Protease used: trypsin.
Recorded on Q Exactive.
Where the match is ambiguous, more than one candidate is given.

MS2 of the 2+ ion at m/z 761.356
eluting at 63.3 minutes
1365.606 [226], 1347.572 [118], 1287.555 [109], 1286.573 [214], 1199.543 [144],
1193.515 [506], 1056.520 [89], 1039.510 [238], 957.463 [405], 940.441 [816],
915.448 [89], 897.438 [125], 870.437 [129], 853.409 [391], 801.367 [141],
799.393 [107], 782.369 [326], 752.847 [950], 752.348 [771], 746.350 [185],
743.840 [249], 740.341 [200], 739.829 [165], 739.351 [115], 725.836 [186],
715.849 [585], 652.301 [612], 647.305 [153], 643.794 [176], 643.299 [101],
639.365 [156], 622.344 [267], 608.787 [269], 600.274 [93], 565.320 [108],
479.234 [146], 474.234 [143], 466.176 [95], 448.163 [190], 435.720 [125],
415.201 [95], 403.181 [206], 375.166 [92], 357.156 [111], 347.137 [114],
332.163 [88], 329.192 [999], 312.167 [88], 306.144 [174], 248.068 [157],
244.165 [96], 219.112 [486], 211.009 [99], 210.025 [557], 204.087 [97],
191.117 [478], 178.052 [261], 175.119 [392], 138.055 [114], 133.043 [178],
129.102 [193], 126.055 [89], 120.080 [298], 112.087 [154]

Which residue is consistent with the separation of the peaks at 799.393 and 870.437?
Taking the difference yields 71.044, in agreement with alanine (A), residue mass 71.037.

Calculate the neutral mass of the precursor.
1520.697 Da, obtained as 2 × (m/z − 1.00728).

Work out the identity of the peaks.
immonium R-NH3 (112.087), immonium F (120.080), immonium C(cam) (133.043), y1 (175.119), a2 (191.117), b2 (219.112), internal SC[Carbamidomethyl] (248.068), b3 (306.144), y3-NH3 (312.167), y3 (329.192), internal SC[Carbamidomethyl]V (347.137), y8++ (435.720), b4-H2O (448.163), b4 (466.176), y9++ (479.234), y5-NH3 (565.320), y11-NH3++ (600.274), y11++ (608.787), y6-NH3 (622.344), y6 (639.365), y12-H2O++ (643.299), y12-NH3++ (643.794), y12++ (652.301), y13++ (725.836), precursor-H2O++ (752.348), precursor-NH3++ (752.847), y7-NH3 (782.369), y7 (799.393), y8-NH3 (853.409), y8 (870.437), y9-NH3 (940.441), y9 (957.463), y10-NH3 (1039.510), y10 (1056.520), b11 (1193.515), y11-NH3 (1199.543), y12-NH3 (1286.573), b13 (1347.572)

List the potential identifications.
AFSC[Carbamidomethyl]VSAC[Carbamidomethyl]GPRPGR
Confidence: high, 99%
Lower-ranked matches: none

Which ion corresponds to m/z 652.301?
The peak at m/z 652.301 is y12++: the last 12 residues (SCVSACGPRPGR), charge 2+.

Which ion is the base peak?
That's y3 at m/z 329.192, in other words the last 3 residues (PGR), charge 1+.